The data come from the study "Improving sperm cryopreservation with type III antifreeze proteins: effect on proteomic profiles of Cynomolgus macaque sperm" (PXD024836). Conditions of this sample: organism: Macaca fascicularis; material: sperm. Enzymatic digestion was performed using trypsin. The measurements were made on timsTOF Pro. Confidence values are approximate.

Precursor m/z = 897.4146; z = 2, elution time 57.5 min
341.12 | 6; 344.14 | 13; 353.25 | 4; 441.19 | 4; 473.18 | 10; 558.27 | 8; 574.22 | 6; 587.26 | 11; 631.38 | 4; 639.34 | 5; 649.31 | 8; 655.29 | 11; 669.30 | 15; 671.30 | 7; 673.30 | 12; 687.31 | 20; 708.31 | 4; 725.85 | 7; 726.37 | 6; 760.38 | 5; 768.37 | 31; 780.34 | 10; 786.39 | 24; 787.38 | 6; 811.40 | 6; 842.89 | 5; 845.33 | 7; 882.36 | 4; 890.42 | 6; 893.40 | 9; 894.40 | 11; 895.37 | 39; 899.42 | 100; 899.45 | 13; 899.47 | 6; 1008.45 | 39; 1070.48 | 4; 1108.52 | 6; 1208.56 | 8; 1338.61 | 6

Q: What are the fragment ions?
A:
  344.14 b3
  473.18 int(DDIE)
  649.31 y5
  669.30 y11(2+)
  687.31 b6
  725.85 y12(2+)
  768.37 b7-H2O
  780.34 y6
  786.39 b7
  895.37 y7
  899.47 b8
  1008.45 y8
  1208.56 y10

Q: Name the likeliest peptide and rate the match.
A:
1) IDDIETVIN[Deamidated]MLC[Carbamidomethyl]NSR (confident, 98%)